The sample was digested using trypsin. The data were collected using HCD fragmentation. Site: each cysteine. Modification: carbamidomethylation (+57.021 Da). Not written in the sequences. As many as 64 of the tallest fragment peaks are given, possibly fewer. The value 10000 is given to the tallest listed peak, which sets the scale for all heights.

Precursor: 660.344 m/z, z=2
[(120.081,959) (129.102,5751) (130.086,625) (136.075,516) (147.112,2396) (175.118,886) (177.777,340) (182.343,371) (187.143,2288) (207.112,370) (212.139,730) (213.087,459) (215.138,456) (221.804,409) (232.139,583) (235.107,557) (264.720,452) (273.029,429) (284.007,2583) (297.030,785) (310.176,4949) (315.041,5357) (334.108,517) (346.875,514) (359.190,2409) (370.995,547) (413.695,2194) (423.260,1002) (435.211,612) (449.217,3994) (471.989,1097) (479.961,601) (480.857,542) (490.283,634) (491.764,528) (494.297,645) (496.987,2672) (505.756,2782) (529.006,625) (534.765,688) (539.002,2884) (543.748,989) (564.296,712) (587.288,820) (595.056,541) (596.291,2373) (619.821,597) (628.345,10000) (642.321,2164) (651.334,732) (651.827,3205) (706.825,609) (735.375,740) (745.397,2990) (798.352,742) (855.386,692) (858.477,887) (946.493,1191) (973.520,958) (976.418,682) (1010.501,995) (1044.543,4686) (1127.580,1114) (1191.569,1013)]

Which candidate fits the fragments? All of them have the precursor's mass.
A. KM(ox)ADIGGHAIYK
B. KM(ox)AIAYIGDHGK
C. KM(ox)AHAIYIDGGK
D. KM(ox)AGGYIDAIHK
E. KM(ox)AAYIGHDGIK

(A)

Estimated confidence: near certain
Peak annotations: y1 +K = 147.112, y2 +Y = 310.176, y3 +I = 423.260, y4 +A = 494.297, y7 +GGH = 745.397, y8 +I = 858.477, y9 +D = 973.520, y10 +A = 1044.543, y11 +M(ox) = 1191.569, y11++ = 596.291, b8++ = 413.695, b9++ +A = 449.217, b10 +I = 1010.501, b10++ = 505.756, b11++ +Y = 587.288, y1-H2O = 129.102, y1-NH3 = 130.086, y11-CH4SO = 1127.580, y11-CH4SO++ = 564.296, b2-CH4SO = 212.139, precursor-CH4SO++ = 628.345, precursor-H2O++ = 651.334, precursor-NH3++ = 651.827, internal M(ox)AD = 334.108, imm Y = 136.075